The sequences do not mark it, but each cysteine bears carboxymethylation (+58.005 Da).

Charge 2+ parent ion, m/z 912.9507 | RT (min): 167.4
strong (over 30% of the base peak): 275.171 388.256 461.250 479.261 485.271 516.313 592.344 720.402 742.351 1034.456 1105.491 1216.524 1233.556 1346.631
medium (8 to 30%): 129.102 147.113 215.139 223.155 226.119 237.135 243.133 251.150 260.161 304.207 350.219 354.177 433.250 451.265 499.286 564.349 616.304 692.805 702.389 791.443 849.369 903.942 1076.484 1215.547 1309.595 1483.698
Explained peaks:
147.113 → y1 +K
275.171 → y3 +GA
388.256 → y4 +I
516.313 → y5 +Q
849.369 → y8 +CGN[+0.9840]
1034.456 → y10 +GQ
1105.491 → y11 +A
1233.556 → y12 +Q
1346.631 → y13 +I
1483.698 → y14 +H
742.351 → y14^2+
243.133 → b2 +EI
479.261 → b4 +VH
592.344 → b5 +I
720.402 → b6 +Q
791.443 → b7 +A
1309.595 → b12
129.102 → y1-H2O
499.286 → y5-NH3
1216.524 → y12-NH3
461.250 → b4-H2O
702.389 → b6-H2O
215.139 → a2
451.265 → a4
564.349 → a5
903.942 → parent-H2O^2+
223.155 → int(HI-CO)
237.135 → int(VH)
251.150 → int(HI)
350.219 → int(IVH)
Sequence: EIVHIQAGQCGN[+0.9840]QIGAK 0.50; EIVHLQAGQCGN[+0.9840]QIGAK 0.50

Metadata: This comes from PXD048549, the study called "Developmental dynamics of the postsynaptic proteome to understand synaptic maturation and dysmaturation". The study covers Callithrix jacchus and Mus musculus. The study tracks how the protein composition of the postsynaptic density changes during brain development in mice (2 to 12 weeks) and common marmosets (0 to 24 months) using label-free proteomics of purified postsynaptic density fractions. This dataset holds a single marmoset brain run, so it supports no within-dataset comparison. The sample: health: normal; time: adult; extract: postsynaptic density fraction. Proteolysis: trypsin. Precursors were fragmented using HCD; instrument: Q Exactive HF-X.